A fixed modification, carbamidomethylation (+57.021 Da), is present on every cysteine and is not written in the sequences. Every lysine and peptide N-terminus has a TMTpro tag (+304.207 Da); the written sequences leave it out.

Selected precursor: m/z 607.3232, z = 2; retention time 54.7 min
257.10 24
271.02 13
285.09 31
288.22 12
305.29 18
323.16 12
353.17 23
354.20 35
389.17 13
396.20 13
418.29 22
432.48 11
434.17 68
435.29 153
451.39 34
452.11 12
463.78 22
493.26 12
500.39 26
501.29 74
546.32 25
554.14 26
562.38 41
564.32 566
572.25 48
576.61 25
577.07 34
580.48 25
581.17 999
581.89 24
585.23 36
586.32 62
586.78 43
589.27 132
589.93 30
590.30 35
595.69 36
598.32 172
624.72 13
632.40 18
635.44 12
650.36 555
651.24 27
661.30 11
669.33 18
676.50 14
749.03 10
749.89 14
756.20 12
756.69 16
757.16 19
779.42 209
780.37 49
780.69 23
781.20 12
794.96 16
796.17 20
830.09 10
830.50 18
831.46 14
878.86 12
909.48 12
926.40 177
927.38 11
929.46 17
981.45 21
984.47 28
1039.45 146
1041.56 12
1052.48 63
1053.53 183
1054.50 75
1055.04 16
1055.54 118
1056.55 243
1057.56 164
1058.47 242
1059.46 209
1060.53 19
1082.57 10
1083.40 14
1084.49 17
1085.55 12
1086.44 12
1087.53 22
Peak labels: y3+ at 435.29; y4+ at 564.32; b1+ at 434.17; b3+ at 650.36; b4+ at 779.42; b5+ at 926.40; b6+ at 1039.45; y3-NH3+ at 418.29; y4-H2O+ at 546.32; precursor-H2O++ at 598.32; b3+ 13C at 651.24; b5+ 13C at 927.38
Suggested sequence: ETDEFIR
Confidence: confident
Formula: C47[13C]7H85N11[15N]2O18; Precursor mass error: +0.6 ppm; Explained intensity: 36%; Neutral mass: 1212.632 Da; Order not shown by the fragments: T2-D3

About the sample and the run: Biological source: Streptomyces formicae. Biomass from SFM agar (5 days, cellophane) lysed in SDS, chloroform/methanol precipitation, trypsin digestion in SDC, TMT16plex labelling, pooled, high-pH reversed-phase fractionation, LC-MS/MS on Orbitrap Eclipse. Conditions of this sample: material: whole-cell biomass; medium: SFM agar; time: 5 days growth. Peptides were generated by digestion with trypsin. Mass spectrometer: Orbitrap Eclipse. Fragmentation method: CID. Fragments were measured at unit resolution, so match them within 0.5 m/z.